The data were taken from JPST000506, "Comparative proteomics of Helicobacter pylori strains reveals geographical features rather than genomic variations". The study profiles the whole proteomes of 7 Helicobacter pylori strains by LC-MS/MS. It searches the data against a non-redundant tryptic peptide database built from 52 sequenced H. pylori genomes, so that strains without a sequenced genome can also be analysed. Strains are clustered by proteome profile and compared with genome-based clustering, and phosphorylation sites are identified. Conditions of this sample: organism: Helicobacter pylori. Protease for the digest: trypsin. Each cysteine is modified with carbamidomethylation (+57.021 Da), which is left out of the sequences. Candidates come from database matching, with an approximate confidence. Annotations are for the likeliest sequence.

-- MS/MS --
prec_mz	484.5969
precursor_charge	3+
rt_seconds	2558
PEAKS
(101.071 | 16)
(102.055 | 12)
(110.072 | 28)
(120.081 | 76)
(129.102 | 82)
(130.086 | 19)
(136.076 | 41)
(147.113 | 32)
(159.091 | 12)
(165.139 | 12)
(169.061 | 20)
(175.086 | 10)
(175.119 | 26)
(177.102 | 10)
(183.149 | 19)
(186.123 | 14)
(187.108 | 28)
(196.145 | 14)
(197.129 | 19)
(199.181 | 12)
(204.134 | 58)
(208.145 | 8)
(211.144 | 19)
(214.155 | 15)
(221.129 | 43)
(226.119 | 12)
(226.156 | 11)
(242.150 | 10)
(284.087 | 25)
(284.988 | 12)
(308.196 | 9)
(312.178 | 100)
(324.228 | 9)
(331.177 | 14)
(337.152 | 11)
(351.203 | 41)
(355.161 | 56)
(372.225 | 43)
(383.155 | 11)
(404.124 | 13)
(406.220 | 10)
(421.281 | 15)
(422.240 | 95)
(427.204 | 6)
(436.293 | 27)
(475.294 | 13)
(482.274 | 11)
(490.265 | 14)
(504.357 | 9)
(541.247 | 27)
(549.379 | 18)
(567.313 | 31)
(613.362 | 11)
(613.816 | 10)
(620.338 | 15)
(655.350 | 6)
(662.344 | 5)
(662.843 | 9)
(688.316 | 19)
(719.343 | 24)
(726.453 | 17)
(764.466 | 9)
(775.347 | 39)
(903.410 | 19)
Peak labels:
  175.119 y1 +R
  312.178 y2 +H
  427.204 y3 +D
  541.247 y4 +N
  688.316 y5 +F
  775.347 y6 +S
  903.410 y7 +Q
  613.816 y10++ +PLI
  662.344 y11++ +P
  226.156 b2 +KP
  436.293 b4 +PL
  549.379 b5 +I
  764.466 b7 +QS
  208.145 b2-H2O
  308.196 internal PPL
  324.228 internal PLI
  421.281 internal PPLI
  101.071 Q immonium
  110.072 H immonium
  120.081 F immonium
Possible identities:
  KPPLIQSFNDHR [0.99]
Modifications: none
Molecular formula: C65H102N20O18
Error: +0.5 ppm
Explained intensity: 32%
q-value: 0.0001
Precursor neutral mass: 1450.769 Da
Order taken from the database: P3-L4